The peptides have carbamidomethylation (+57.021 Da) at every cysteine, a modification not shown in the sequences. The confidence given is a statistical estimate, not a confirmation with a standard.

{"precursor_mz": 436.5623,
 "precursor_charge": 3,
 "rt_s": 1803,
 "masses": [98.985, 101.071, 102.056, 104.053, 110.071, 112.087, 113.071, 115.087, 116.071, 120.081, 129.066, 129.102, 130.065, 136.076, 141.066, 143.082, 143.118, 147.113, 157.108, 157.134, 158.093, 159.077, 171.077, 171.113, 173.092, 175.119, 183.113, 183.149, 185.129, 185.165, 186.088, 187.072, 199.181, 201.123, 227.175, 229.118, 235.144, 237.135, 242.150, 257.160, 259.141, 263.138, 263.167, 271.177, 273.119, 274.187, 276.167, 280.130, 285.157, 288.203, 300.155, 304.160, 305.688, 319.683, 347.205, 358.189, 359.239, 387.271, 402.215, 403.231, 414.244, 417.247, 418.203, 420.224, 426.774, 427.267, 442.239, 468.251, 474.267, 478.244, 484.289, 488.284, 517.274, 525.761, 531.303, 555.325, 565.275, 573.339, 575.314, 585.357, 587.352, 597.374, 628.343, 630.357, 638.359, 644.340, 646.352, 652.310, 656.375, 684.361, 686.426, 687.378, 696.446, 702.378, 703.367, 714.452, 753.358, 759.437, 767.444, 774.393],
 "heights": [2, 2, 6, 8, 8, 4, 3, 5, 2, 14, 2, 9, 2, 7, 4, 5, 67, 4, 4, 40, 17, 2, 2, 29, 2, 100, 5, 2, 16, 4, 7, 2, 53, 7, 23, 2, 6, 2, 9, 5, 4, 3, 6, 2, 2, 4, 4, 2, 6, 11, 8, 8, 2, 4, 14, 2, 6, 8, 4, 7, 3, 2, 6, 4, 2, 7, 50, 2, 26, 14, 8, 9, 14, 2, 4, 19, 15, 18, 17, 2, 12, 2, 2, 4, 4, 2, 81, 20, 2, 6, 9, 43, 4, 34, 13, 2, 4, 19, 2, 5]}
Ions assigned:
175.119: y1 +R
276.167: y2 +T
347.205: y3 +A
478.244: y4 +M
565.275: y5 +S
652.310: y6 +S
753.358: y7 +T
442.239: b4
555.325: b5 +I
656.375: b6 +T
157.108: y1-H2O
158.093: y1-NH3
259.141: y2-NH3
638.359: b6-H2O
319.683: b6-H2O^2+
414.244: a4
104.053: imm. M
112.087: imm. R-NH3
Shortlist:
  RGIDITSSMATR | 99%
PTMs: none; Elemental formula: C52H94N18O19S; Error: -1.0 ppm; Bond coverage: 8 of 11; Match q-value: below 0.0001; From protein: LmbE-like protein (FRAAL5288, Q0RF30); Residues: 74-85; Neutral mass: 1306.665 Da
Looks chimeric with: GIEVAVER (2+), giving b2 171.113, b3 300.155, y2 304.160, y3 403.231, y4 474.267, y5 573.339, y6 702.378

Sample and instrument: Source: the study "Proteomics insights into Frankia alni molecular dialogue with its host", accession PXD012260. The sample was taken from Frankia alni ACN14a. The sample: strain: ACN14a. The protease here was trypsin. The instrument in this experiment was Q Exactive.